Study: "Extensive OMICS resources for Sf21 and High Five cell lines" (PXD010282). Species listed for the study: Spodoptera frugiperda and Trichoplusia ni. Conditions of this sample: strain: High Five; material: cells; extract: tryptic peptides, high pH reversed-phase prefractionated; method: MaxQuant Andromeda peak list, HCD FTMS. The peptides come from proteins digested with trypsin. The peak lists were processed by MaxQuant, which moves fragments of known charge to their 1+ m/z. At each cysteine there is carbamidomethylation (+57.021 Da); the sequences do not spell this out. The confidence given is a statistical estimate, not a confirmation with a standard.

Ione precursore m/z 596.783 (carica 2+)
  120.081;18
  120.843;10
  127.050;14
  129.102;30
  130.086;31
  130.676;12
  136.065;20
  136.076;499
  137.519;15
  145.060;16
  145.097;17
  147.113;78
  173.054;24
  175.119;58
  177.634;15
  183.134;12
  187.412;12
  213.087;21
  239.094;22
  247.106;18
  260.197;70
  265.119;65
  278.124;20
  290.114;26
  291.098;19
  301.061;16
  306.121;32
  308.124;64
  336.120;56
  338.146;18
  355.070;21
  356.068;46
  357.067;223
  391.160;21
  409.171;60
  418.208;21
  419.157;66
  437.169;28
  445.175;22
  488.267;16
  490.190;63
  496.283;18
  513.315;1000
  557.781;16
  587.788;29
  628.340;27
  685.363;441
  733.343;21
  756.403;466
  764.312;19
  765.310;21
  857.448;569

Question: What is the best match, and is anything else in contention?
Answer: N[Deamidated]GYTAGDPQIR (confidence 99%)

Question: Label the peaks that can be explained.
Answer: immonium Y at 136.076, a2+ at 145.060, b2+ at 173.054, y1+ at 175.119, int DP at 213.087, int YT-H2O at 247.106, int YT at 265.119, a3+ at 308.124, b3+ at 336.120, a4+ at 409.171, b4-H2O+ at 419.157, b4+ at 437.169, b5-H2O+ at 490.190, y4-NH3+ at 496.283, y4+ at 513.315, y5+ at 628.340, y6+ at 685.363, y7+ at 756.403, y8+ at 857.448

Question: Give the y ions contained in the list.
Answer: y1, y4, y5, y6, y7 and y8.